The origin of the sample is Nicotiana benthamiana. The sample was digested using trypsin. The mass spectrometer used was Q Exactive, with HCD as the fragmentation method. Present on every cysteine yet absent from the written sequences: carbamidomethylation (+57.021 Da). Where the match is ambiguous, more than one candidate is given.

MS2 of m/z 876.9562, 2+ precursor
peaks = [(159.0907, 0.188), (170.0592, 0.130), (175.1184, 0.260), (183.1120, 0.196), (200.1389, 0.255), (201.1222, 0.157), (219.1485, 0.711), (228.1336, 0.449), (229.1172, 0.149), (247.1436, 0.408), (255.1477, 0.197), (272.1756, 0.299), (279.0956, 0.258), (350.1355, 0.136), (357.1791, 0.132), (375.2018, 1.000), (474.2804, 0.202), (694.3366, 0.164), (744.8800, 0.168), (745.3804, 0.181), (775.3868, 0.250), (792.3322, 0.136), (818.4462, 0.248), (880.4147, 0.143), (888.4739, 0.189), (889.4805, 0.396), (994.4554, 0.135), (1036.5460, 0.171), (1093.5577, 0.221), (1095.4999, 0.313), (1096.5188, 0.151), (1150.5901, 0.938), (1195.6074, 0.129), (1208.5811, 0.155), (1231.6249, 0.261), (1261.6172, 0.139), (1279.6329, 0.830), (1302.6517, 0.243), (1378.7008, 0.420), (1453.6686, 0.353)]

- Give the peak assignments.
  {"818.4462": "y7", "889.4805": "y8 +A", "1036.5460": "y9 +F", "1150.5901": "y11 +GG", "1378.7008": "y13 +VE", "247.1436": "b2 +FV", "375.2018": "b3 +Q", "1095.4999": "b10", "744.8800": "y14-H2O++", "219.1485": "a2", "200.1389": "internal VQ-CO", "201.1222": "internal VE-CO", "228.1336": "internal VQ", "229.1172": "internal VE", "357.1791": "internal QVE", "745.3804": "y14-H2O++ 13C"}

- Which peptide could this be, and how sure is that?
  {"FVQVEGGFACALDLVK": 0.99}

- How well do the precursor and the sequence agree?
  Computed m/z 876.9531, giving +3.5 ppm error.

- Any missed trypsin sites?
  Count: 0.

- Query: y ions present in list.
  y7, y8, y9, y11 and y13.

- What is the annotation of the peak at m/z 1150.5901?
  The peak at m/z 1150.5901 is the ion y11, which here means the last 11 residues (GGFACALDLVK), charge 1+.